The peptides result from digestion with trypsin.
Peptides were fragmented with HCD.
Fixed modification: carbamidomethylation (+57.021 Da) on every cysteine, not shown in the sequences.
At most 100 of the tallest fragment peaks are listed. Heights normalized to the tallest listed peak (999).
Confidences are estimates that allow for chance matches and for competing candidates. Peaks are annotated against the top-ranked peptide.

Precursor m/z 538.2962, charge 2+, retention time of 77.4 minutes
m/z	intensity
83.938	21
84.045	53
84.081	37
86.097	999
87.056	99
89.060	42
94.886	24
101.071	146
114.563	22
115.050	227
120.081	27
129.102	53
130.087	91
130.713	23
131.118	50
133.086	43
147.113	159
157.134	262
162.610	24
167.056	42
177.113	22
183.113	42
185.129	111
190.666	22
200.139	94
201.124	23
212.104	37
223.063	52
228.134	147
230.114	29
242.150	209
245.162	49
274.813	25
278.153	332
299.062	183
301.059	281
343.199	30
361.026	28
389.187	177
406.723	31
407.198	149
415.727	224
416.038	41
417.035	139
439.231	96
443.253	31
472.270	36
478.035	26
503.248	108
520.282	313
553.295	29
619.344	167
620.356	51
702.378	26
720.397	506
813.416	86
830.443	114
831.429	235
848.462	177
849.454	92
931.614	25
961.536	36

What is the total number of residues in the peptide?
Peptide length = 9 residues.

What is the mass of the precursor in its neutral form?
Using (m/z − 1.00728) × 2, the mass is 1074.578 Da.

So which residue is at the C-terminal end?
The residue is lysine (K).

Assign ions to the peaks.
y1 +K	147.113
y2 +M	278.153
y3 +E	407.198
y4 +I	520.282
y5 +V	619.344
y6 +T	720.397
y7 +Q	848.462
y8 +L	961.536
b1 +[Carbamyl]-A	115.050
b2 +L	228.134
y1-H2O	129.102
y1-NH3	130.087
y3-H2O	389.187
y4-NH3	503.248
y6-H2O	702.378
y7-H2O	830.443
y7-NH3	831.429
y7-H2O^2	415.727
y8-H2O^2	472.270
b4-H2O	439.231
a1	87.056
a2	200.139
TV-H2O internal	183.113
TV internal	201.124
QT-H2O internal	212.104
QT internal	230.114
LQ internal	242.150
LQT internal	343.199
TVIE internal	443.253
immonium E-H2O	84.045
immonium K-NH3	84.081
immonium L/I	86.097
immonium Q	101.071

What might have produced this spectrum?
[Carbamyl]-ALQTVIEMK
Reliability: 99%

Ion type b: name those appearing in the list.
b1 and b2.

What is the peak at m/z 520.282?
It is y4 at m/z 520.282: the last 4 residues (IEMK), charge 1+.

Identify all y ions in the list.
y1, y2, y3, y4, y5, y6, y7 and y8.

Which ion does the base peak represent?
That peak, m/z 86.097, is immonium L/I: the immonium ion of leucine or isoleucine.